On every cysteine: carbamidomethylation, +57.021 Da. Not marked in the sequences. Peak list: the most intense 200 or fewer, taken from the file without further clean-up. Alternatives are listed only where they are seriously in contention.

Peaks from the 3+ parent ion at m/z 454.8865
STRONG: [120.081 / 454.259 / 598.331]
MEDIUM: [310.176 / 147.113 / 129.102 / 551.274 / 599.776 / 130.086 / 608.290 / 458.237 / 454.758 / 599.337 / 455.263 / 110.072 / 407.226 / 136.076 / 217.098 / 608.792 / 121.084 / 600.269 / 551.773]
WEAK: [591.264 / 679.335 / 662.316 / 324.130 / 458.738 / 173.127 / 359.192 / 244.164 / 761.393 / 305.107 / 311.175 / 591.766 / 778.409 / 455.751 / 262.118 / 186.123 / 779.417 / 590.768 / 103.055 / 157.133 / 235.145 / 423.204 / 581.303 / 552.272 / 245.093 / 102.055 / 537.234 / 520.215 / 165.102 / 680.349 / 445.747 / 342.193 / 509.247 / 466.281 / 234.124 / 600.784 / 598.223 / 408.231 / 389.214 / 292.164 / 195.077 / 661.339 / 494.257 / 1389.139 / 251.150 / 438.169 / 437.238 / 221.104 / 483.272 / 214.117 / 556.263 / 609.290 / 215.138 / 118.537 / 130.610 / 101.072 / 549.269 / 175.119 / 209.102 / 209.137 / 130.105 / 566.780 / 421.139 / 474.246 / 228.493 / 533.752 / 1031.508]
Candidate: FNGEHVQGSPYK
How sure: very strong
Elemental formula: C61H87N17O19
Calculated mass: 1361.6364 Da
Mass error: +0.9 ppm
Cleavages seen: 9 of 11
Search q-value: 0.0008
From protein: Filamin (PSYICH_LOCUS4462, A0A9P0GBA2)
Species: Psylliodes chrysocephalus
Stretches of unproven order: G3-E4, Q7-G8
Matched peaks:
101.072 Imm-Q
102.055 Imm-E
110.072 Imm-H
120.081 Imm-F
121.084 Imm-F isotope
129.102 y1-H2O
130.086 y1-NH3
130.105 y1-H2O isotope
136.076 Imm-Y
147.113 y1
234.124 a2
245.093 b2-NH3
262.118 b2
292.164 y2-H2O
310.176 y2
324.130 GEH internal
407.226 y3
408.231 y3 isotope
438.169 NGEH internal
458.237 y8²⁺
458.738 y8²⁺ isotope
494.257 y4
608.290 y11²⁺
608.792 y11²⁺ isotope
609.290 y11²⁺ 2nd isotope
662.316 y6-NH3
679.335 y6
778.409 y7
779.417 y7 isotope

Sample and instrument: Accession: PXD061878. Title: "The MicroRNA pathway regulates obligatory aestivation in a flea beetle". organism=Psylliodes chrysocephalus. Recorded for this sample: material: whole body, adult females (pool of 4). Protein cleavage by trypsin. Recorded with HCD fragmentation (instrument: Q Exactive).